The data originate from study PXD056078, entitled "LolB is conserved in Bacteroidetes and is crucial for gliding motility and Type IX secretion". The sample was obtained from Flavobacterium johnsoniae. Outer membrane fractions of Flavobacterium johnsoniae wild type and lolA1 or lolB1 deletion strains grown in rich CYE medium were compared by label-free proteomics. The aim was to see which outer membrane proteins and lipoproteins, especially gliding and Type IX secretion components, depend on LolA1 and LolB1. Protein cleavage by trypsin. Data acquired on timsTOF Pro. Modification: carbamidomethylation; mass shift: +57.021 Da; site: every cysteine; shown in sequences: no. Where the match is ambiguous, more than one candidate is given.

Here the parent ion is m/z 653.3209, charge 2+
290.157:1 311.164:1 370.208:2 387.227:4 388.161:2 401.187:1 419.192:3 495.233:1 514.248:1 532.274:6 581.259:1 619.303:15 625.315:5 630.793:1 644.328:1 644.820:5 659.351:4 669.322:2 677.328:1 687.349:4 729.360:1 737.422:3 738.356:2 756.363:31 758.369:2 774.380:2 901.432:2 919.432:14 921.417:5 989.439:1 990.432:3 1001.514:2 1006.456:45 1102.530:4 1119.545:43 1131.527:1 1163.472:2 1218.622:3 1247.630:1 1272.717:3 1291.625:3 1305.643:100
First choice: SVISYHSLEDR
Confidence in the match: confident
Mods: none; Elemental formula: C56H88N16O20; Monoisotopic mass: 1304.6361 Da; Precursor error: -6.8 ppm; Explained intensity: 87%; From protein: Ribosomal RNA small subunit methyltransferase H (rsmH, A5FIX6)
Ion assignments:
387.227: b_4
388.161: internal-SYH
419.192: y_3
532.274: y_4
619.303: y_5
644.328: precursor-H2O^2
644.820: precursor-NH3^2
659.351: a_6
687.349: b_6
738.356: y_6-H2O
756.363: y_6
774.380: b_7
901.432: y_7-H2O
919.432: y_7
989.439: y_8-NH3
1006.456: y_8
1102.530: y_9-NH3
1119.545: y_9
1131.527: b_10
1218.622: y_10
1305.643: precursor